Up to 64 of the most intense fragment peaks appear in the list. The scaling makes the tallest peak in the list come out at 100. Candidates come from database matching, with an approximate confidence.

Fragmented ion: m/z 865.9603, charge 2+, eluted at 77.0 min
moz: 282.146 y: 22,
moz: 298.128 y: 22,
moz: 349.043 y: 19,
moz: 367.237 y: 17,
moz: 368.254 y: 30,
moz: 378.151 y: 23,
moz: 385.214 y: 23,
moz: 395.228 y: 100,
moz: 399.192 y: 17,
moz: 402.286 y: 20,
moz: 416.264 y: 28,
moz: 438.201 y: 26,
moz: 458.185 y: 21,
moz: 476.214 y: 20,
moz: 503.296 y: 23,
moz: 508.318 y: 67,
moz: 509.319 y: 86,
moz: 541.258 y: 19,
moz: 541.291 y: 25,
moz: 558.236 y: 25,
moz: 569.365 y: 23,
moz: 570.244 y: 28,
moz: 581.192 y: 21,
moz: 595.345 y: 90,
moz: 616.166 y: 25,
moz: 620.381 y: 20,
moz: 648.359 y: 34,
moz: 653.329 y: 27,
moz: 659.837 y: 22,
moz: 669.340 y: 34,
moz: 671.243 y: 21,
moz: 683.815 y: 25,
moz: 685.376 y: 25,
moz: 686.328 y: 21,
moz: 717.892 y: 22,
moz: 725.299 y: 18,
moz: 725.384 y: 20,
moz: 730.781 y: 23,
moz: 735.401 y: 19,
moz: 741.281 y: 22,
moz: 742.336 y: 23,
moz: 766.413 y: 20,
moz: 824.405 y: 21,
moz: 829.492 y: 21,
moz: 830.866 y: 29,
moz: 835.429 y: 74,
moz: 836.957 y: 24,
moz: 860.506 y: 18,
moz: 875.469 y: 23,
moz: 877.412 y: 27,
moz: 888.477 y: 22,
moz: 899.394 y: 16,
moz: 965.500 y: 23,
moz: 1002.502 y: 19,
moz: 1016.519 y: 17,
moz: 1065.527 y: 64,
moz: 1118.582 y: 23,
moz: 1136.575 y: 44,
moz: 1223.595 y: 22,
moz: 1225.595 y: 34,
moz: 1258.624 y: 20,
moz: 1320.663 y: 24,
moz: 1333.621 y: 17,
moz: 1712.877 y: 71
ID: Q[Ammonia-loss]AVLLSATEASEM[Oxidation]ILR - less likely
Precursor neutral mass: 1729.906 Da
Peak annotations: 835.429 (y(7)), 1065.527 (y(9)), 1136.575 (y(10)), 1223.595 (y(11)), 725.384 (y(13)++), 282.146 (b(3)), 395.228 (b(4)), 508.318 (b(5)), 595.345 (b(6)), 659.837 (y(12)-H2O++), 766.413 (y(14)-NH3++), 648.359 (b(7)-H2O), 367.237 (a(4))

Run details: Sample organism: Arabidopsis thaliana. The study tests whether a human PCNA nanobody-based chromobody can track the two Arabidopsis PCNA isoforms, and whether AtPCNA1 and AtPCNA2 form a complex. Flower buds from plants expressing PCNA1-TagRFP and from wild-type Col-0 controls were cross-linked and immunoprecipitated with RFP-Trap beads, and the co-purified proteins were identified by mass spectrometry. Sample conditions: material: flower buds; genotype: pPCNA1-PCNA1-TagRFP expressing; treatment: pull-down with RFP-Trap; extract: formaldehyde cross-linked RFP-Trap immunoprecipitate. The digestion used trypsin. Instrument: timsTOF Pro 2.